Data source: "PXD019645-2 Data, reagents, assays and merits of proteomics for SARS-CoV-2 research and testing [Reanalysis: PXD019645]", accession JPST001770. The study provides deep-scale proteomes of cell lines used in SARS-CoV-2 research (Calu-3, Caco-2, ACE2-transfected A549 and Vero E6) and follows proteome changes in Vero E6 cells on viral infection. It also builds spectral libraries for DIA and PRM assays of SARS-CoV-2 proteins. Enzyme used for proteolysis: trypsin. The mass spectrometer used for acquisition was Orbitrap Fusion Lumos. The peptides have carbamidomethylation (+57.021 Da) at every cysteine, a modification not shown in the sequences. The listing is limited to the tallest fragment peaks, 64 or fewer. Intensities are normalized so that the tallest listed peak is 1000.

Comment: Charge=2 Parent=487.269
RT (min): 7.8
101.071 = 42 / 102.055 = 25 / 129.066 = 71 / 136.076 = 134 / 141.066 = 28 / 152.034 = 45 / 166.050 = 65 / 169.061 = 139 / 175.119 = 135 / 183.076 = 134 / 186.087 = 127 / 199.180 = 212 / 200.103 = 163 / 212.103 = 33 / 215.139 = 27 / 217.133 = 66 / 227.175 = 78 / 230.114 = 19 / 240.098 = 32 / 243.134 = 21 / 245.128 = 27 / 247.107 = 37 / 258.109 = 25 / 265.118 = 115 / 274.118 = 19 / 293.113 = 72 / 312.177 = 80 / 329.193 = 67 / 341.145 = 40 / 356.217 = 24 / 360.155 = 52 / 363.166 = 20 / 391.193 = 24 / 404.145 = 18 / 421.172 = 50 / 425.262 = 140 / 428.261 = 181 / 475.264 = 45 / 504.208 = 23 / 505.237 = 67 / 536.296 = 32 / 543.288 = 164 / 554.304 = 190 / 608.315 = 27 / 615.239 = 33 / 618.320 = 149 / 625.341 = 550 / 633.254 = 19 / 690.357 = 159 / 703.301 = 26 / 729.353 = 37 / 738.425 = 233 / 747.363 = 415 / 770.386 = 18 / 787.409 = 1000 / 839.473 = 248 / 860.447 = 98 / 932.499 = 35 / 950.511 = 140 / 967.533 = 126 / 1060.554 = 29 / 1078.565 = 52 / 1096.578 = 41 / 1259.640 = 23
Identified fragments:
y1	175.119
y3	391.193
y4	505.237
y5	618.320
y6	747.363
y7	860.447
b2	227.175
b3	356.217
y6-H2O	729.353
a2	199.180
imm(E)	102.055
Peptide call: LLELNSER
ID confidence: 99%
Cleavages seen: 6 of 7
Order not shown by the fragments: S6-E7